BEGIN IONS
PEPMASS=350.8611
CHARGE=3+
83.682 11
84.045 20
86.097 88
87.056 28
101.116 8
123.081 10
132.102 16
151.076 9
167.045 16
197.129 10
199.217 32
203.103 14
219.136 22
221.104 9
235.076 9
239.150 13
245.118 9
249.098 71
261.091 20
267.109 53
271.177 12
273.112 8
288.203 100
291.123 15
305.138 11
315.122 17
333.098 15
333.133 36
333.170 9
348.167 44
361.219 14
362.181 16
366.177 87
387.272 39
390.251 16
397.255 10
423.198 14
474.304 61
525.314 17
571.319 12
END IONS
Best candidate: EHVPNSVRL [almost certain, 99%]
Mods: none
Elemental formula: C45H75N15O14
Monoisotopic mass: 1049.5618 Da
Precursor mass error: -0.3 ppm
Bond coverage: 6 of 8
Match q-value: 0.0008
Precursor neutral mass: 1049.561 Da
Explained peaks: 288.203 y2 | 86.097 Imm-L/I | 366.177 b3 | 249.098 b2-H2O | 474.304 y4 | 267.109 b2 | 348.167 b3-H2O | 387.272 y3 | 87.056 Imm-N | 84.045 Imm-E-H2O | 132.102 y1 | 271.177 y2-NH3 | 571.319 y5-NH3 | 197.129 int(VP)

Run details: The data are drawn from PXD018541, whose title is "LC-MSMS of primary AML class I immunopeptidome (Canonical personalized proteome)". Organism: Homo sapiens. No protease was used to prepare these peptides. Measurements were performed with Q Exactive HF as the instrument.